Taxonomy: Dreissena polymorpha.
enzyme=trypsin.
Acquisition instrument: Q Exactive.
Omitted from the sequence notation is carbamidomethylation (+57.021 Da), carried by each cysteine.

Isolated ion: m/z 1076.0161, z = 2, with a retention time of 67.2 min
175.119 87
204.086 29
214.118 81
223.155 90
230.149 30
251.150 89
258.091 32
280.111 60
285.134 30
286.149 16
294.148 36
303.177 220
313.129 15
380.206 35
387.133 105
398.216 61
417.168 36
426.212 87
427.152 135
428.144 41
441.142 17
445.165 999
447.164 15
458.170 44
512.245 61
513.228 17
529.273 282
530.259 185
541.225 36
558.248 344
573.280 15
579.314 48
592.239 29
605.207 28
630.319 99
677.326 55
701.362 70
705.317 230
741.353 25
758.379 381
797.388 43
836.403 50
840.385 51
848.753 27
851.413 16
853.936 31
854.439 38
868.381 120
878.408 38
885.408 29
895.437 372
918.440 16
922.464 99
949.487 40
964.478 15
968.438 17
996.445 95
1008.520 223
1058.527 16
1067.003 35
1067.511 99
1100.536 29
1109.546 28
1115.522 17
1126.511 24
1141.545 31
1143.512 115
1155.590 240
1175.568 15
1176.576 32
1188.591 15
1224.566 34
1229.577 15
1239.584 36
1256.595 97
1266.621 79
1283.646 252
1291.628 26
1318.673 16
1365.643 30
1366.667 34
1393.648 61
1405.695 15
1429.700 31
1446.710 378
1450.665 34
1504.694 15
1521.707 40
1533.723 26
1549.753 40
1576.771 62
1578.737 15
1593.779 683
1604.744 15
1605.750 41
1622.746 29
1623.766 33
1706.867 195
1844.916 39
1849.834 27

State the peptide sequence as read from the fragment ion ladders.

Charge 2+ and m/z 1076.0161 put the neutral mass of the precursor at 2150.018 Da.

y-ion ladder, read starting at the C-terminus, from H2O plus a proton (19.018):
y1 175.119: +156.101 = R
y2 303.177: +128.058 = Q
y4 529.273: +226.096 = possibly E + P (order not shown)
y5 630.319: +101.046 = T
y6 701.362: +71.043 = A
y7 758.379: +57.017 = G
y8 895.437: +137.058 = H
y9 1008.520: +113.083 = L/I
y10 1155.590: +147.070 = F
y11 1283.646: +128.056 = Q
y12 1446.710: +163.064 = Y
y13 1593.779: +147.069 = F
y14 1706.867: +113.088 = L/I
Beyond the last y ion, up to the whole peptide (MH+): 444.16 = residues left unassigned

Stepping through the b ions from the N-terminus, beginning from a proton (1.007):
b? 445.165: +444.158 = residues left unassigned
b? 558.248: +113.083 = L/I
b? 705.317: +147.069 = F
b? 868.381: +163.064 = Y
b? 996.445: +128.064 = Q
b? 1143.512: +147.067 = F
b? 1256.595: +113.083 = L/I
b? 1393.648: +137.053 = H
b? 1450.665: +57.017 = G
b? 1521.707: +71.042 = A
b? 1622.746: +101.039 = T

Combined: (444.158 Da)LFYQFLHGAT(226.096 Da)QR. These steps give only the mass of each gap. L = Leu or Ile.

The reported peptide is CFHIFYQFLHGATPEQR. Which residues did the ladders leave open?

444.158 = C(cam)FH (calculated 444.158)
226.096 = PE (calculated 226.095)
The whole peptide comes to 2150.016 Da, against 2150.018 measured.

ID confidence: secure
Fragment assignments: 175.119 -> y1 | 303.177 -> y2 | 529.273 -> y4 | 630.319 -> y5 | 701.362 -> y6 | 758.379 -> y7 | 895.437 -> y8 | 1008.520 -> y9 | 1155.590 -> y10 | 1283.646 -> y11 | 1446.710 -> y12 | 1593.779 -> y13 | 797.388 -> y13²⁺ | 1706.867 -> y14 | 853.936 -> y14²⁺ | 922.464 -> y15²⁺ | 445.165 -> b3 | 558.248 -> b4 | 705.317 -> b5 | 868.381 -> b6 | 996.445 -> b7 | 1143.512 -> b8 | 1256.595 -> b9 | 1393.648 -> b10 | 1450.665 -> b11 | 1521.707 -> b12 | 1622.746 -> b13 | 286.149 -> y2-NH3 | 512.245 -> y4-NH3 | 741.353 -> y7-NH3 | 878.408 -> y8-NH3 | 1266.621 -> y11-NH3 | 427.152 -> b3-H2O | 1504.694 -> b12-NH3 | 1604.744 -> b13-H2O | 280.111 -> a2 | 417.168 -> a3 | 677.326 -> a5 | 840.385 -> a6 | 968.438 -> a7 | 1067.003 -> prec-H2O²⁺ | 223.155 -> internal HI-CO | 251.150 -> internal HI | 285.134 -> internal FH | 398.216 -> internal FHI | 854.439 -> y14²⁺ iso1